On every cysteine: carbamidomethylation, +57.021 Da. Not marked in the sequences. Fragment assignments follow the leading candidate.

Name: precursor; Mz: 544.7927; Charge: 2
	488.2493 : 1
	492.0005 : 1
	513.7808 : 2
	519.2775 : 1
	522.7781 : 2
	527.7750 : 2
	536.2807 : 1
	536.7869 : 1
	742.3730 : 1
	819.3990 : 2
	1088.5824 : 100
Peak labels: y8+ = 819.3990; y9++ +R = 488.2493; b7+ = 742.3730; precursor-NH3++ = 536.2807; precursor+ = 1088.5824; precursor-NH3++ M+1 = 536.7869
Proposed peptides:
  LRNEGATTAR, probability 90%
Modifications: none; Theoretical neutral mass: 1087.5734 Da; Precursor mass error: -2.4 ppm; Matched intensity: 93%; Backbone bonds with an ion: 3 of 9; Observed mass: 1087.571 Da; Order taken from the database: N3-T7, T8-R10

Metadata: Sample organism: Brucella abortus. Sample details: material: cell lysate; extract: Strep-tag affinity pull-down of MpcA (MagStrep XT beads). The digestion used trypsin. Data were collected on timsTOF Pro.